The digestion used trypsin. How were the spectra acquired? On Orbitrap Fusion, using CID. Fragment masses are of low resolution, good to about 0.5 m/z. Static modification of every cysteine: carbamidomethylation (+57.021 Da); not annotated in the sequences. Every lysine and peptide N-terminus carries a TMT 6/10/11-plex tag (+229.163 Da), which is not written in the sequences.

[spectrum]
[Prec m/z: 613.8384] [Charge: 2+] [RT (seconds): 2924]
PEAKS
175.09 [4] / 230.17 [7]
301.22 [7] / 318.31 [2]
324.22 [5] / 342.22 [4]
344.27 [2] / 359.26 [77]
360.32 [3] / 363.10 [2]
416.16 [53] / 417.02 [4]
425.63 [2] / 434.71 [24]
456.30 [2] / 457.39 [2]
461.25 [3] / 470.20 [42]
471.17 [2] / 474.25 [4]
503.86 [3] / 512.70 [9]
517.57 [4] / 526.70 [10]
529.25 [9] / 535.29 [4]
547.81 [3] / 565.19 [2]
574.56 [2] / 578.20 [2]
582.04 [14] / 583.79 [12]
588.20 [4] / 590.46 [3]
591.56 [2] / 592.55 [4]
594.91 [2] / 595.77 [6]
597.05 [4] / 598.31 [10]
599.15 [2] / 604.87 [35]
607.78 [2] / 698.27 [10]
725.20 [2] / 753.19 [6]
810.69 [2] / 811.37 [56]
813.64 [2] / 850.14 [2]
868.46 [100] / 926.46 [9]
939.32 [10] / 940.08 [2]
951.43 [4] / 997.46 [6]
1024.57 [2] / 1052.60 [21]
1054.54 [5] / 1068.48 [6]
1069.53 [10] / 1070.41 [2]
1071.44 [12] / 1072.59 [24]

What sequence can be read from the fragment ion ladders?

Neutral mass 1225.662 Da (precursor m/z 613.8384, 2+).

y ladder, starting at 19.018 for water plus a proton, read from the C-terminus:
y1 175.09: +156.07 = R
y3 359.26: +184.17 = a gap (could be A + L/I, or P + S, in either order)
y4 474.25: +114.99 = D
y6 698.27: +224.02 = a gap (could be H + S, in either order)
y7 811.37: +113.10 = L/I
y8 926.46: +115.09 = D
Step from the last y ion to MH+: 300.21 = A with the terminal +229.16

Start at 1.007 (a proton) and follow the b series from the N-terminus:
b1 301.22: +300.21 = A with the terminal +229.16
b2 416.16: +114.94 = D
b3 529.25: +113.09 = L/I
b5 753.19: +223.94 = a gap (could be H + S, in either order)
b6 868.46: +115.27 = D
b7 939.32: +70.86 = A
b8 1052.60: +113.28 = L/I
End of the b ladder to MH+ - H2O: 156.06 = R

Reading, N- to C-terminus: ADL(223.94 Da)DALR (unresolved stretches are given as masses). Each L may be isoleucine.

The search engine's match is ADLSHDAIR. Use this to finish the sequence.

223.94: SH, 224.091 by calculation
Whole peptide: calculated 1225.662 Da, measured 1225.662.

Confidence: very strong, 99%
Marked peaks:
  175.09 y1
  301.22 b1
  342.22 y3-NH3
  359.26 y3
  360.32 y3+i
  416.16 b2
  417.02 b2+i
  434.71 b6²⁺
  456.30 y4-H2O
  470.20 b7²⁺
  474.25 y4
  526.70 b8²⁺
  529.25 b3
  598.31 b4-H2O
  599.15 b4-H2O+i
  604.87 parent-H2O²⁺
  698.27 y6
  753.19 b5
  811.37 y7
  868.46 b6
  926.46 y8
  939.32 b7
  1024.57 a8
  1052.60 b8